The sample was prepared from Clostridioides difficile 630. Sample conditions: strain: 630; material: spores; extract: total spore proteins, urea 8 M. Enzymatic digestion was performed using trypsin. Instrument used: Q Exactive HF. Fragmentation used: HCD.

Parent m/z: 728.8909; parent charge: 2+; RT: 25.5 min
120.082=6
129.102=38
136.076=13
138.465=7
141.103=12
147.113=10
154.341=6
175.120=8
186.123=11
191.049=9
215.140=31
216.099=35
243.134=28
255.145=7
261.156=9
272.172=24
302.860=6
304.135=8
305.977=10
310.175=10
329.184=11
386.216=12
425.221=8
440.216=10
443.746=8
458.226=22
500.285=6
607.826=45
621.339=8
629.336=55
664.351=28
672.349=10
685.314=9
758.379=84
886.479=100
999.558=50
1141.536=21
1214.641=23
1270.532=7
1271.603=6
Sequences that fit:
1) IESQLKEGSVNPR, almost certain, 99%
Chemical formula: C61H105N19O22
Precursor error: -0.6 ppm
Cleavages seen: 9 of 12
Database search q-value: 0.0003
Order taken from the database: S3-Q4, G8-V10
Fragment matches:
* 886.48 = y8
* 758.38 = y7
* 629.34 = y6
* 999.56 = y9
* 607.83 = y11++
* 216.10 = int(SQ)
* 215.14 = a2
* 243.13 = b2
* 272.17 = y2
* 1214.64 = y11
* 458.23 = b4
* 386.22 = y3
* 329.18 = int(SQL)
* 440.22 = b4-H2O
* 672.35 = y12++
* 175.12 = y1
* 443.75 = y8++
* 255.15 = y2-NH3
* 500.29 = y9++